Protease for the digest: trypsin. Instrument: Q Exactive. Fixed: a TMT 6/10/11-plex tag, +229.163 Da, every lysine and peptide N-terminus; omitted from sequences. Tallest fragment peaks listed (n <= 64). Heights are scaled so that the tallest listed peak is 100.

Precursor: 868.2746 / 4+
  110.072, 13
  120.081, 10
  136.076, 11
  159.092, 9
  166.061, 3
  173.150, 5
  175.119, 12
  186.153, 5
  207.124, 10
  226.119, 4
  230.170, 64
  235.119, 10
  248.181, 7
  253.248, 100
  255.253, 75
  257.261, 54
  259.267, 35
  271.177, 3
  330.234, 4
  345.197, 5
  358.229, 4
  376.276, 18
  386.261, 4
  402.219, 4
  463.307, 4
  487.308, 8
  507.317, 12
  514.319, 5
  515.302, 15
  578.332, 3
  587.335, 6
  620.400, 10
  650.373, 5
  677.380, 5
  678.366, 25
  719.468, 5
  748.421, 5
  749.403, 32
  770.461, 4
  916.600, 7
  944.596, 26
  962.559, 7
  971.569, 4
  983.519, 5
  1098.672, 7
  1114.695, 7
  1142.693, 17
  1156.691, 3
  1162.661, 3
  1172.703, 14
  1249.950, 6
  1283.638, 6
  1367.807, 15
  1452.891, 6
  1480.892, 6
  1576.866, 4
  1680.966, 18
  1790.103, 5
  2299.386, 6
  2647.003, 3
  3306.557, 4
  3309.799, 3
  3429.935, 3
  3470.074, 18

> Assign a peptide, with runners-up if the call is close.
QTQKPTPAGLAEFIKPLNEVIMK (near certain, 99%)

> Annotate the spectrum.
| m/z | ion |
|---|---|
| 376.276 | y1 +K |
| 507.317 | y2 +M |
| 620.400 | y3 +I |
| 719.468 | y4 +V |
| 962.559 | y6 +NE |
| 1790.103 | y11 |
| 358.229 | b1 +Q |
| 587.335 | b3 +TQ |
| 944.596 | b4 +K |
| 1142.693 | b6 +PT |
| 1367.807 | b9 +PAG |
| 1480.892 | b10 +L |
| 1680.966 | b12 +AE |
| 578.332 | y8-NH3²⁺ |
| 330.234 | a1 |
| 916.600 | a4 |
| 1114.695 | a6 |
| 1452.891 | a10 |
| 3470.074 | parent |
| 226.119 | internal-PAG |
| 120.081 | imm F |
| 230.170 | tag ion |

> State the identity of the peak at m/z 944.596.
The identity of the m/z 944.596 peak is b4: the first 4 residues (QTQK), charge 1+.

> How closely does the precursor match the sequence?
Theory gives m/z 868.2711; the error is then +4.0 ppm.

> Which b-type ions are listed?
b1, b3, b4, b6, b9, b10 and b12.